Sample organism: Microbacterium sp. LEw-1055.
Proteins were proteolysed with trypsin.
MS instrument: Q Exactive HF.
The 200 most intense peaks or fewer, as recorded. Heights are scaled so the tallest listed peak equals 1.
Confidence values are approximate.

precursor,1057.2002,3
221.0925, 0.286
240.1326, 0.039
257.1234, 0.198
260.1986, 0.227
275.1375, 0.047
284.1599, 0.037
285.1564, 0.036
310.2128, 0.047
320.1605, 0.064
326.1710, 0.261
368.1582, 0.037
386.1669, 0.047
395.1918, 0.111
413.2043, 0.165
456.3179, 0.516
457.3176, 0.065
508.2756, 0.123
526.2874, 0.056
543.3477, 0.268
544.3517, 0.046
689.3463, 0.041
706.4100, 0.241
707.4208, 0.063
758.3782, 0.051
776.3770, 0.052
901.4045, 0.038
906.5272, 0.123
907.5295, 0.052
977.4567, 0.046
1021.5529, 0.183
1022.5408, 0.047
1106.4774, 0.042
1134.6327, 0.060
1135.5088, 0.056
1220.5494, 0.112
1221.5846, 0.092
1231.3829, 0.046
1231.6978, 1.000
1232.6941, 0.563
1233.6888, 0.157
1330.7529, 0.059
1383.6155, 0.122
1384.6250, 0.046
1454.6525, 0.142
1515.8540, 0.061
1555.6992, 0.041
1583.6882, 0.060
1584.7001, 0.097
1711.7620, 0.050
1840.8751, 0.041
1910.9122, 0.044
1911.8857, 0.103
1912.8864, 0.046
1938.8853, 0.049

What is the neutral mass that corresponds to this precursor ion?
The m/z less the proton mass (1.00728), all multiplied by 3, is 3168.579 Da.

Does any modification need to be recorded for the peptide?
No modifications to list.

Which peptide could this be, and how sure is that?
GYVSATQNRNEYAEAGQVPIDSIYSPVLK
Estimated confidence: 99%

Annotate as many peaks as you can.
y2 at 260.1986, y4 at 456.3179, y5 at 543.3477, y6 at 706.4100, y8 at 906.5272, y9 at 1021.5529, y10 at 1134.6327, y11 at 1231.6978, y12 at 1330.7529, y14 at 1515.8540, b2 at 221.0925, b3 at 320.1605, b9 at 977.4567, b11 at 1220.5494, b12 at 1383.6155, b13 at 1454.6525, b14 at 1583.6882, b16 at 1711.7620, b18 at 1938.8853, a14 at 1555.6992, internal AGQ at 257.1234, internal SPV at 284.1599, internal GQV at 285.1564, internal VPI at 310.2128, internal PID at 326.1710, internal EAGQ at 386.1669, internal PIDS at 413.2043, internal PIDSI at 526.2874, internal PIDSIY at 689.3463, y4 iso1 at 457.3176, y5 iso1 at 544.3517, y8 iso1 at 907.5295, y11 iso1 at 1232.6941, y11 iso2 at 1233.6888, b12 iso1 at 1384.6250, b14 iso1 at 1584.7001

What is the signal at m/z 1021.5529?
The ion at m/z 1021.5529 is y9, corresponding to the last 9 residues (DSIYSPVLK), charge 1+.